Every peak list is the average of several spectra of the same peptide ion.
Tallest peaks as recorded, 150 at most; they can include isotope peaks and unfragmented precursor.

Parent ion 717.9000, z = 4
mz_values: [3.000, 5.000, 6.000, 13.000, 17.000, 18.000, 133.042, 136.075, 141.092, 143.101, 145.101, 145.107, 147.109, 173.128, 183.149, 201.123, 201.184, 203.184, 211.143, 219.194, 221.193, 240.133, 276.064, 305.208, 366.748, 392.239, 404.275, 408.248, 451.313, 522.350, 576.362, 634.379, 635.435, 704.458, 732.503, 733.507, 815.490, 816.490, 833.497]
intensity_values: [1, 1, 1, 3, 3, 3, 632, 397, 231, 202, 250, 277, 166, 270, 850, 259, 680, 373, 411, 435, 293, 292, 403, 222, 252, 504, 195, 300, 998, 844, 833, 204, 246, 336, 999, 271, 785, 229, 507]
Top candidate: [iTRAQ8plex]-SLAGVTVC[Carbamidomethyl]DAGC[Carbamidomethyl]GTGLLSIPLAK[iTRAQ8plex], probability 0.90
Modified residues: an iTRAQ 8-plex tag on the N-terminus, carbamidomethylation on C8, carbamidomethylation on C12 and an iTRAQ 8-plex tag on K23; Calculated mass: 2867.5710 Da; Backbone bonds with an ion: 7 of 22; From protein: Magnesium protoporphyrin IX methyltransferase, chloroplastic (CHLM, Q9SW18); Location: 142-164; Taxon: Arabidopsis thaliana; Order taken from the database: L2-A3, G4-T6, V7-I19
Marked peaks:
451.313	y1
183.149	int. IP-28
522.350	y2
576.362	b3
815.490	b6-18
133.042	immonium C(cam)
833.497	b6
392.239	b1
211.143	int. IP
276.064	int. C[Carbamidomethyl]D
173.128	int. VT-28
201.123	int. VT
366.748	y4(2+)
635.435	y3
816.490	b6-18 isotope
305.208	tag ion

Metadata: Organism: Arabidopsis thaliana. Fragmentation by HCD.